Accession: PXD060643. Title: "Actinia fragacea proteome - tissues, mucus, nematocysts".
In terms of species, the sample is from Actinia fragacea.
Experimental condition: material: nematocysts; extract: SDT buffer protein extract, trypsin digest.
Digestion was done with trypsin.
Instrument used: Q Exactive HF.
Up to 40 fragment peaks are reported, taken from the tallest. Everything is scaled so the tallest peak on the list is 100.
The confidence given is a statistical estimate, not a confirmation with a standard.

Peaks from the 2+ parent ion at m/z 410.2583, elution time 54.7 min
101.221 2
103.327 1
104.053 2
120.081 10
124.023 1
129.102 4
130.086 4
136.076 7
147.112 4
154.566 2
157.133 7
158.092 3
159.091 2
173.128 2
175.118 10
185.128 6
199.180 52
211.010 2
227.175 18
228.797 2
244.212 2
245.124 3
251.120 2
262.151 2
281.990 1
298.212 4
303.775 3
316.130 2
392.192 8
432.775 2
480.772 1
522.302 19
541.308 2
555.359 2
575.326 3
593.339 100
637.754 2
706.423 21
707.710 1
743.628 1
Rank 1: LLAIFSR [0.99]
Modified residues: none; Molecular formula: C39H66N10O9; Theoretical neutral mass: 818.5014 Da; Share of listed intensity explained: 83%; From protein: Uncharacterized protein YMR196W-like isoform X1 (LOC116293963, A0A6P8HXD4); Precursor neutral mass: 818.502 Da; Stretches of unproven order: I4-F5
Peak assignments:
593.34,y5
199.18,a2
706.42,y6
522.30,y4
227.18,b2
120.08,imm. F
175.12,y1
392.19,y3-17
157.13,internal LA-28
185.13,internal LA
298.21,b3
158.09,y1-17
245.12,y2-17
575.33,y5-18
262.15,y2